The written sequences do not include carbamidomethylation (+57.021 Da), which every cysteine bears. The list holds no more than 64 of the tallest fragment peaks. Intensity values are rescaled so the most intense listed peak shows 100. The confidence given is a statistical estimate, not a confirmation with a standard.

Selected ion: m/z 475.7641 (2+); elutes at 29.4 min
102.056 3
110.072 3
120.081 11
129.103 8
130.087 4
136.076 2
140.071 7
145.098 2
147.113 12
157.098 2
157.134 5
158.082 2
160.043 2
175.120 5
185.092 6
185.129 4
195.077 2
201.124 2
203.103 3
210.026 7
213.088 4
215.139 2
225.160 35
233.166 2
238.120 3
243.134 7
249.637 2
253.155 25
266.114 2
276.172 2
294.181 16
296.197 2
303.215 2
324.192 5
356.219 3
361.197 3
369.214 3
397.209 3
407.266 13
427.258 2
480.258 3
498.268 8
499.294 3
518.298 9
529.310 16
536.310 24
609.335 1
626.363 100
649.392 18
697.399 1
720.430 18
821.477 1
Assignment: ETALELFK (0.99)
Elemental formula: C44H71N9O14
Monoisotopic mass: 949.5120 Da
Mass error: +1.7 ppm
Matched intensity: 36%
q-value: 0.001
Precursor neutral mass: 949.514 Da
Order not shown by the fragments: none
Peak annotations: y1 = 147.113 | y2 = 294.181 | y3 = 407.266 | y4 = 536.310 | y5 = 649.392 | y6 = 720.430 | y7 = 821.477 | y1-H2O = 129.103 | y1-NH3 = 130.087 | y2-H2O = 276.172 | y4-H2O = 518.298 | b2-H2O = 213.088 | b4-H2O = 397.209 | a1 = 102.056 | a2 = 203.103 | int LEL = 356.219 | int ALEL = 427.258 | immonium F = 120.081

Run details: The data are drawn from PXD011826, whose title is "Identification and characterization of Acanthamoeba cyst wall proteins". Taxon: Acanthamoeba castellanii str. Neff. Proteomic identification of cyst wall proteins of Acanthamoeba castellanii from purified mature cyst walls. Biological replicates were digested in solution or in gel with trypsin or chymotrypsin and analysed by LC-MS/MS to identify lectin families. Sample details: strain: Neff; material: purified mature cyst walls. Protein digestion was performed with trypsin.